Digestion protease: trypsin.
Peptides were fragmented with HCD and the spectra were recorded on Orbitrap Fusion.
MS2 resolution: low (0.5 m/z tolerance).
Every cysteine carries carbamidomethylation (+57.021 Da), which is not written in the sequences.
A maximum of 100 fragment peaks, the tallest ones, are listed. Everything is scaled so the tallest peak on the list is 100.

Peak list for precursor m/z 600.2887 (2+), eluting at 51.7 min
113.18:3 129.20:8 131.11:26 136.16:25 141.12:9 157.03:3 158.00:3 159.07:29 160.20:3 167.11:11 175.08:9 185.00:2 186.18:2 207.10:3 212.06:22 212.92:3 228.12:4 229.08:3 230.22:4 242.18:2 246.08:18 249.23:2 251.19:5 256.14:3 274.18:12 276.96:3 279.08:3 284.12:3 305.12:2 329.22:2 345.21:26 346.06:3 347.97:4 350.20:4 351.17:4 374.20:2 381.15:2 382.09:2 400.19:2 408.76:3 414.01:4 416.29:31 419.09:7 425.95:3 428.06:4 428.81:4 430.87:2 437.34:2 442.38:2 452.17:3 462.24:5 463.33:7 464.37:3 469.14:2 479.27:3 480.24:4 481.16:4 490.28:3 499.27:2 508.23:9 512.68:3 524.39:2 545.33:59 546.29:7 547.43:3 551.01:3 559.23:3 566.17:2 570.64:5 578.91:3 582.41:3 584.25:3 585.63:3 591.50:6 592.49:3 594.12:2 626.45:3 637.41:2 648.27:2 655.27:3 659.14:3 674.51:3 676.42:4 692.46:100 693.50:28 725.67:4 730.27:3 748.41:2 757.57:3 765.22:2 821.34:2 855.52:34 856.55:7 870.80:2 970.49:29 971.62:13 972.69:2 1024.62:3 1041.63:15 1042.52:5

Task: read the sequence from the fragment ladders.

The precursor's neutral mass is 1198.563 Da, given m/z 600.2887 and charge 2+.

y series, read from the C-terminus, beginning at water plus a proton (19.018):
y1 175.08: +156.06 = R
y2 246.08: +71.00 = A
y4 416.29: +170.21 = perhaps A + V, or G + L/I (order unknown)
y5 545.33: +129.04 = E
y6 692.46: +147.13 = F
y7 855.52: +163.06 = Y
y8 970.49: +114.97 = D
y9 1041.63: +71.14 = A
Subtracting the last y ion from MH+: 157.94 = perhaps A + S, or G + T (order unknown)

In the b series, reading runs from the N-terminus and begins at a proton (1.007):
b2 159.07: +158.06 = perhaps A + S, or G + T (order unknown)
b3 230.22: +71.15 = A
b5 508.23: +278.01 = perhaps D + Y, or F + M, or M + M(+15.99) (order unknown)
b6 655.27: +147.04 = F

Reading, N- to C-terminus: (158.06 Da)ADYFE(170.21 Da)AR (unresolved stretches are given as masses).

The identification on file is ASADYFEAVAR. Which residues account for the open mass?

158.06 Da is AS, whose residues add up to 158.069.
170.21 Da is AV, whose residues add up to 170.106.
Whole peptide: calculated 1198.562 Da, measured 1198.563.

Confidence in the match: 99%
Ion assignments: 692.46 y6, 545.33 y5, 855.52 y7, 416.29 y4, 159.07 b2, 970.49 y8, 693.50 y6 iso1, 131.11 a2, 345.21 b4 or y3, 136.16 imm(Y), 212.06 b3-H2O, 246.08 y2, 1041.63 y9, 971.62 y8 iso1, 141.12 b2-H2O, 175.08 y1, 508.23 b5, 546.29 y5 iso1, 856.55 y7 iso1, 1042.52 y9 iso1, 230.22 b3, 490.28 b5-H2O, 655.27 b6